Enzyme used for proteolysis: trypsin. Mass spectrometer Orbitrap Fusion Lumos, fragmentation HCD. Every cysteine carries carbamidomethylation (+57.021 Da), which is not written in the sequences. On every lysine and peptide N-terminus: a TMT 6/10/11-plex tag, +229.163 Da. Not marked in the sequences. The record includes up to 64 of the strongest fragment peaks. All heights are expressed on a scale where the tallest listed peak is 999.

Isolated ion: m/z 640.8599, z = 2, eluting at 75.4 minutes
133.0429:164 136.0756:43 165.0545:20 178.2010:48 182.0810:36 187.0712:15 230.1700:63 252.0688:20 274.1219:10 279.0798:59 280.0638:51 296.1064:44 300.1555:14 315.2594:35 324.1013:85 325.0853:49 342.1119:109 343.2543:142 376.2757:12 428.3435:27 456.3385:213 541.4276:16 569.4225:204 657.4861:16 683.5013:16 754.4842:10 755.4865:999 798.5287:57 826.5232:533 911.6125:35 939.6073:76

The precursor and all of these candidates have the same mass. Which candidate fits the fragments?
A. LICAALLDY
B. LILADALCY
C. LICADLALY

Chosen: B (LILADALCY).

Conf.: 0.99
Fragment ions:
imm. C(cam)	133.0429
imm. Y	136.0756
y1	182.0810
internal-AD	187.0712
whole tag	230.1700
internal-LC	274.1219
internal-LAD	300.1555
a1	315.2594
y2-H2O	324.1013
y2	342.1119
b1	343.2543
a2	428.3435
b2	456.3385
a3	541.4276
b3	569.4225
b5	755.4865
a6	798.5287
b6	826.5232
a7	911.6125
b7	939.6073